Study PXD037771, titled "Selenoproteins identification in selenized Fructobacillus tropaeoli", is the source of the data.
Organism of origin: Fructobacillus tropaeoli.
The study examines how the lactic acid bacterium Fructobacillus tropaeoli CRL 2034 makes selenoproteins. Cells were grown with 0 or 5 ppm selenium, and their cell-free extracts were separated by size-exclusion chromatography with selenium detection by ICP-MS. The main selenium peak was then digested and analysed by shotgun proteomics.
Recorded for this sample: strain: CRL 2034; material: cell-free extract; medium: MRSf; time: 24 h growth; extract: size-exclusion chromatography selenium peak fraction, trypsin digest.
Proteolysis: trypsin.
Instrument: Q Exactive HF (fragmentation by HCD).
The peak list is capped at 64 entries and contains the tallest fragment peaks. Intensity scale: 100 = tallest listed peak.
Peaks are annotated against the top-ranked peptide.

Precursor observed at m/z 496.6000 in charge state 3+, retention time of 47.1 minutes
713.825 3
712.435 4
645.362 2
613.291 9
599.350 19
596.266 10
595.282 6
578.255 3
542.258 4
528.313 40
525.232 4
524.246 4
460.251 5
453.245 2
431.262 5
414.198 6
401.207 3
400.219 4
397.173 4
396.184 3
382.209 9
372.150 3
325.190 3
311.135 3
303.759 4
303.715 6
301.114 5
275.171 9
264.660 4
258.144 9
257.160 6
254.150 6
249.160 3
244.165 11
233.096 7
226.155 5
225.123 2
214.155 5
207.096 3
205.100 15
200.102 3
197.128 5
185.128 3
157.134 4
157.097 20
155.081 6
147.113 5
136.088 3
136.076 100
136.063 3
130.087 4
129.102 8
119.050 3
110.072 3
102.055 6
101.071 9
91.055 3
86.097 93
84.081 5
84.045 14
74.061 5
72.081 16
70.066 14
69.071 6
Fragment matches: 147.113 y1; 74.061 y1^2; 275.171 y2; 431.262 y4; 528.313 y5; 264.660 y5^2; 599.350 y6; 712.435 y7; 414.198 b4; 542.258 b5; 613.291 b6; 129.102 y1-H2O; 130.087 y1-NH3; 257.160 y2-H2O; 258.144 y2-NH3; 225.123 b2-NH3; 396.184 b4-H2O; 397.173 b4-NH3; 524.246 b5-H2O; 525.232 b5-NH3; 595.282 b6-H2O; 596.266 b6-NH3; 101.071 a1; 214.155 a2; 155.081 internal PG; 157.097 internal GV; 157.134 internal IA-CO; 185.128 internal IA; 200.102 internal QA; 254.150 internal PGV; 301.114 internal GDQ; 372.150 internal GDQA; 382.209 internal PGVQ; 70.066 imm(P); 72.081 imm(V); 84.045 imm(Q-NH3); 84.081 imm(K-NH3); 86.097 imm(L/I); 136.076 imm(Y)
Potential peptides:
1) QLGDQAYIAPGVQK, probability 0.99
Modified residues: none; Precursor mass error: +0.1 ppm; Explained intensity: 81%; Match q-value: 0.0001; Order not fixed by the main ion series: Q1-D4, G11-V12